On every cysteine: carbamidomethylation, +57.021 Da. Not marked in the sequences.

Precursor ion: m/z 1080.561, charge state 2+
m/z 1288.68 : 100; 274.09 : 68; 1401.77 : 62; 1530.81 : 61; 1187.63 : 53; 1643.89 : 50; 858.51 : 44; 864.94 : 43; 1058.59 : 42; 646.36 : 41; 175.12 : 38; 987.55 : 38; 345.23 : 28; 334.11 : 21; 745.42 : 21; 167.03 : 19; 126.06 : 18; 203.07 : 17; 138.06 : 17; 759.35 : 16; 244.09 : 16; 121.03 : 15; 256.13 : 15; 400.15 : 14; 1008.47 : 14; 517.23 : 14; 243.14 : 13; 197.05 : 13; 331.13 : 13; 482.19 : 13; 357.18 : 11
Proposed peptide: GADSSVLELTEAELVTAEAVR (almost certain)
Mods: none
Formula: C91H154N24O36
Share of listed intensity explained: 72%
Protein: 10-formyltetrahydrofolate dehydrogenase (ALDH1L1, H9H007)
Neutral mass: 2159.107 Da
Labelled peaks:
* 175.12 = y1
* 345.23 = y3
* 646.36 = y6
* 745.42 = y7
* 858.51 = y8
* 987.55 = y9
* 1058.59 = y10
* 1187.63 = y11
* 1288.68 = y12
* 1401.77 = y13
* 1530.81 = y14
* 1643.89 = y15
* 244.09 = b3
* 331.13 = b4
* 517.23 = b6
* 759.35 = b8
* 400.15 = b5-H2O
* 203.07 = int DS
* 243.14 = int LE

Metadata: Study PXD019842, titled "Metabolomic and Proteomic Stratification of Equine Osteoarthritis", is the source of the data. The sample material stems from Equus caballus. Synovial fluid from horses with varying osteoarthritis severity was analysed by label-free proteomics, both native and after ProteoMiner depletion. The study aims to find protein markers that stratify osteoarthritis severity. Experimental condition: material: synovial fluid; extract: ProteoMiner depleted. Proteolysis: trypsin. Source instrument: Q Exactive.